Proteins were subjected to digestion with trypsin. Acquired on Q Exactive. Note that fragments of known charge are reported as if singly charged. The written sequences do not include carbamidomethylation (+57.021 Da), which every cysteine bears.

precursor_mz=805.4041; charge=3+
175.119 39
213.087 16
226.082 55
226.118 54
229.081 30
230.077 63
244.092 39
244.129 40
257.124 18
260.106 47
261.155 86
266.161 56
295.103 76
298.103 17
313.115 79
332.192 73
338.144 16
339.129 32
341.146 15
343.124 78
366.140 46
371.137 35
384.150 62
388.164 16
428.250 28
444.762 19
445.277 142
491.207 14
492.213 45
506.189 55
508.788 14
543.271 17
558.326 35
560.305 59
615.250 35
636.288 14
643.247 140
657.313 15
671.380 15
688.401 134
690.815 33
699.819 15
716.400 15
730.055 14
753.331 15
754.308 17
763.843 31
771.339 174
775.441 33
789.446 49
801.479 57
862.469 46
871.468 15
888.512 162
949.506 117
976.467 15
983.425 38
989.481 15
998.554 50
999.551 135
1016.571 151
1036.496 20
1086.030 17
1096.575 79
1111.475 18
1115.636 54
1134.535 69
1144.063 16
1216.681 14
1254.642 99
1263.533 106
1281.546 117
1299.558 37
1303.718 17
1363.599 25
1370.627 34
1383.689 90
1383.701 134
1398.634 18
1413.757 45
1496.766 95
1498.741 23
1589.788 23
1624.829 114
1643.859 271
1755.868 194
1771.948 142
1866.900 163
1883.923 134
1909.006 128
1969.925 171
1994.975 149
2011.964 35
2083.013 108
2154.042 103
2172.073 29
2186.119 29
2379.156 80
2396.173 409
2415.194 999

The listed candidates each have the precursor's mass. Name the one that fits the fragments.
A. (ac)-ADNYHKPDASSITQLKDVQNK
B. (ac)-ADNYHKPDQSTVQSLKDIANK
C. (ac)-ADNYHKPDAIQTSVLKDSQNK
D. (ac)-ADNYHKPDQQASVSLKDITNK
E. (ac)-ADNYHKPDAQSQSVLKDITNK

Option B: (ac)-ADNYHKPDQSTVQSLKDIANK.

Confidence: 99%
Assignments: y2 = 261.155; y3 = 332.192; y4 = 445.277; y5 = 560.305; y6 = 688.401; y7 = 801.479; y8 = 888.512; y8++ = 444.762; y9 = 1016.571; y9++ = 508.788; y10 = 1115.636; y10++ = 558.326; y11 = 1216.681; y12 = 1303.718; y13++ = 716.400; y15 = 1643.859; y16 = 1771.948; y17 = 1909.006; y19 = 2186.119; b2 = 229.081; b3 = 343.124; b4 = 506.189; b5 = 643.247; b6 = 771.339; b8 = 983.425; b8++ = 492.213; b9 = 1111.475; b11 = 1299.558; b12 = 1398.634; b12++ = 699.819; b13++ = 763.843; b17 = 1969.925; b18 = 2083.013; b19 = 2154.042; b20++ = 1134.535; y2-NH3 = 244.129; y4-NH3 = 428.250; y5-NH3 = 543.271; y6-NH3 = 671.380; y9-H2O = 998.554; y9-NH3 = 999.551; y13-H2O = 1413.757; b6-H2O = 753.331; b6-NH3 = 754.308; b11-H2O = 1281.546; b12-H2O++ = 690.815; b17-H2O++ = 976.467; a5 = 615.250; a12 = 1370.627; internal PD = 213.087; internal DN = 230.077; internal DQ = 244.092; internal HK = 266.161; internal PDQ = 341.146